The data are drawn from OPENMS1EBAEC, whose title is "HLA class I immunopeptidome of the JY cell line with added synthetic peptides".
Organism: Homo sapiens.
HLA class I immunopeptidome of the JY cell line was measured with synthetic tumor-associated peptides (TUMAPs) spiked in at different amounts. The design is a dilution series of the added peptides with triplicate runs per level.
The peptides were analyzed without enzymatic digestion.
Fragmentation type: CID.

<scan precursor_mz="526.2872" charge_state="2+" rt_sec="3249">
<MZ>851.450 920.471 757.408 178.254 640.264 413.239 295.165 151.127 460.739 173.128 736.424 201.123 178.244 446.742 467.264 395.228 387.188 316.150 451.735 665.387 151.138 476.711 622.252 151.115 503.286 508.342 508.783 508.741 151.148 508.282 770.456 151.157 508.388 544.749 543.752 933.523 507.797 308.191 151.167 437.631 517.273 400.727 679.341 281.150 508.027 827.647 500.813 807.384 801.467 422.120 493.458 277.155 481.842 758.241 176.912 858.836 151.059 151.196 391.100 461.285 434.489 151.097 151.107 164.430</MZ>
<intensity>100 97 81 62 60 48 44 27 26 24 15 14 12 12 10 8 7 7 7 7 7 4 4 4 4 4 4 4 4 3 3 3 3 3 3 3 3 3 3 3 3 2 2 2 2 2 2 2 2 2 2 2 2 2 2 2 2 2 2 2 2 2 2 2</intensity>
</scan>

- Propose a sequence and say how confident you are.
  1) SLDAKEIYL [99%]

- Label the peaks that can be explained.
  173.13 a2, 201.12 b2, 277.16 y2-18, 295.17 y2, 316.15 b3, 387.19 b4, 451.74 b8-18^2, 460.74 b8^2, 665.39 y5, 736.42 y6, 757.41 b7, 851.45 y7, 920.47 b8

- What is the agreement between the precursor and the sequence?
  Computed m/z 526.2871, giving +0.1 ppm error.